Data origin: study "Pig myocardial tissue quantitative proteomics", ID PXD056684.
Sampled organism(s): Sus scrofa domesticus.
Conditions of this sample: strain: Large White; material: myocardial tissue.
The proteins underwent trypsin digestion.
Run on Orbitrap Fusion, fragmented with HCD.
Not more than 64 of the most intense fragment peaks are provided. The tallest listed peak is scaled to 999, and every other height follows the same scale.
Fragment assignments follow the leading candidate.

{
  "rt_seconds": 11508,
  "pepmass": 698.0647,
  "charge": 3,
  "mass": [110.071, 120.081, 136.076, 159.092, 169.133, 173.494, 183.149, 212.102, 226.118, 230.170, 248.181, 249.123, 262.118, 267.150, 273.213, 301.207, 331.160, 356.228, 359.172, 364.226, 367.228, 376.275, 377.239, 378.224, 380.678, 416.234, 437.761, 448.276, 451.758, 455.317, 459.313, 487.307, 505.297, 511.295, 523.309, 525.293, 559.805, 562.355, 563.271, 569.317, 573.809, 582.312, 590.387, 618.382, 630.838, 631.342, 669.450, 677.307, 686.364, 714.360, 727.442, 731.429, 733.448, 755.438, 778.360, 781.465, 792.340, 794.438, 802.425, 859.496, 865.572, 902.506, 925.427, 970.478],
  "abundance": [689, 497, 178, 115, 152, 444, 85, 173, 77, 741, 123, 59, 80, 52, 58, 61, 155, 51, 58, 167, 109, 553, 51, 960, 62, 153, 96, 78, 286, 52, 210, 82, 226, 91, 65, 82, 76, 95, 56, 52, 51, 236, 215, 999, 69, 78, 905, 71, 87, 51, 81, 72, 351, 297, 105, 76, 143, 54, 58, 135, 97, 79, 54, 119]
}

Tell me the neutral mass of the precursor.
Neutral mass = 3 × (m/z − 1.00728) = 2091.172 Da.

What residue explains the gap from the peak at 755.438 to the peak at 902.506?
The residue matching the gap of 147.068 is phenylalanine (F), residue mass 147.068.

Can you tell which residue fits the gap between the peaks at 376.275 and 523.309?
The two peaks differ by 147.034; this matches methionine (M) with oxidation, residue mass 147.035.

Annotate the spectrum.
376.275 → y1
523.309 → y2
733.448 → y4
367.228 → y4^2
377.239 → b1
448.276 → b2
505.297 → b3
618.382 → b4
755.438 → b5
378.224 → b5^2
902.506 → b6
451.758 → b6^2
525.293 → b7^2
582.312 → b8^2
630.838 → b9^2
459.313 → y2-CH4SO
669.450 → y4-CH4SO
865.572 → y6-CH4SO
590.387 → a4
727.442 → a5
212.102 → int. NP
262.118 → int. FN
359.172 → int. FNP
110.071 → imm(H)
120.081 → imm(F)
230.170 → intact tag
631.342 → b9^2 iso1

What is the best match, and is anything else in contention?
* (tmt)-FAGLHFFNPVPLM(ox)K(tmt) (99%)

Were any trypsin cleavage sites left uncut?
Zero.

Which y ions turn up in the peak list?
y1, y2 and y4.